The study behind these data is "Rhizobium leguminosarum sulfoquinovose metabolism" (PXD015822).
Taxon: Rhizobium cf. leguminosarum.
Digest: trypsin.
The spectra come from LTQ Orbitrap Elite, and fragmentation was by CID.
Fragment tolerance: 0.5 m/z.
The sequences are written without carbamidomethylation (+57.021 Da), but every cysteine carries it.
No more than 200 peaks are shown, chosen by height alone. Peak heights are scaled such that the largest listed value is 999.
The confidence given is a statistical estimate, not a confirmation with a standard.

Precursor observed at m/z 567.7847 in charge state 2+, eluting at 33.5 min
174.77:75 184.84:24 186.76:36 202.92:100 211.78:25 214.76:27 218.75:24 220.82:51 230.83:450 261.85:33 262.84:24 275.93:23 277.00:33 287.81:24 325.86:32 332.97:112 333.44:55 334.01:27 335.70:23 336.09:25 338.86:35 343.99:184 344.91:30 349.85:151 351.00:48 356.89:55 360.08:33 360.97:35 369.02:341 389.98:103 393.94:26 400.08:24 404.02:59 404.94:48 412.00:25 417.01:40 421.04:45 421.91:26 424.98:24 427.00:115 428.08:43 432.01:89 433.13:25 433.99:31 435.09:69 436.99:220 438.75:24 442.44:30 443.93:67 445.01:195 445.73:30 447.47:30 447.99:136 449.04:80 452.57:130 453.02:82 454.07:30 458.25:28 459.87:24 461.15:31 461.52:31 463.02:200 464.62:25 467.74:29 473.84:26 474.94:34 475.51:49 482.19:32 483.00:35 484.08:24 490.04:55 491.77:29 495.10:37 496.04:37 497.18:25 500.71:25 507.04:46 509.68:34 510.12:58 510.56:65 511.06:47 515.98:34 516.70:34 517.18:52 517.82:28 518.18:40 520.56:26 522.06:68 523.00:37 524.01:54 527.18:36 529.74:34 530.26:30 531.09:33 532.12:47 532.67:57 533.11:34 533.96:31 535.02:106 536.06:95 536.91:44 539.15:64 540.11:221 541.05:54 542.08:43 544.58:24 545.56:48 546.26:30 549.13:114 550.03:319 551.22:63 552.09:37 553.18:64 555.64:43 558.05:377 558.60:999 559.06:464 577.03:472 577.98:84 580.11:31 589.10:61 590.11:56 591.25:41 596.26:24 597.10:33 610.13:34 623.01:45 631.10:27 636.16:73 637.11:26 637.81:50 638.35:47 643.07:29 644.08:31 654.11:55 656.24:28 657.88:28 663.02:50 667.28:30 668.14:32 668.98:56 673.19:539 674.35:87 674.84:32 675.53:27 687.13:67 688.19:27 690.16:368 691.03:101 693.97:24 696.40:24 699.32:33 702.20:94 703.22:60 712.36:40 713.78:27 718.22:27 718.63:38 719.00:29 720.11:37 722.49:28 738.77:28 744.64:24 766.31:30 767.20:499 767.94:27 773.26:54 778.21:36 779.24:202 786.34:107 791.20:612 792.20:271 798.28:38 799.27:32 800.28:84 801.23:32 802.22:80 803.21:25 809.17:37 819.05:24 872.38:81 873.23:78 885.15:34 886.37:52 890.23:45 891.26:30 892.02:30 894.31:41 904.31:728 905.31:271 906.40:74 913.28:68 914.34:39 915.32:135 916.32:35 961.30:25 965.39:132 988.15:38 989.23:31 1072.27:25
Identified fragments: 275.93 is y(2) +TR; 332.97 is y(3) +G; 447.99 is y(4) +D; 577.03 is y(5) +E; 690.16 is y(6) +L; 791.20 is y(7) +T; 904.31 is y(8) +L; 452.57 is y(8)++; 230.83 is b(2) +TE; 343.99 is b(3) +L; 445.01 is b(4) +T; 558.05 is b(5) +L; 687.13 is b(6) +E; 802.22 is b(7) +D; 427.00 is b(4)-H2O; 540.11 is b(5)-H2O; 202.92 is a(2); 417.01 is a(4); 558.60 is prec-H2O++; 428.08 is b(4)-H2O 13C; 541.05 is b(5)-H2O 13C; 577.98 is y(5) 13C; 688.19 is b(6) 13C; 691.03 is y(6) 13C; 792.20 is y(7) 13C; 803.21 is b(7) 13C; 905.31 is y(8) 13C
Candidate peptides:
  TELTLEDGTR	0.99
Mods: none
Molecular formula: C46H79N13O20
Matched intensity: 39%
Bond coverage: 7 of 9
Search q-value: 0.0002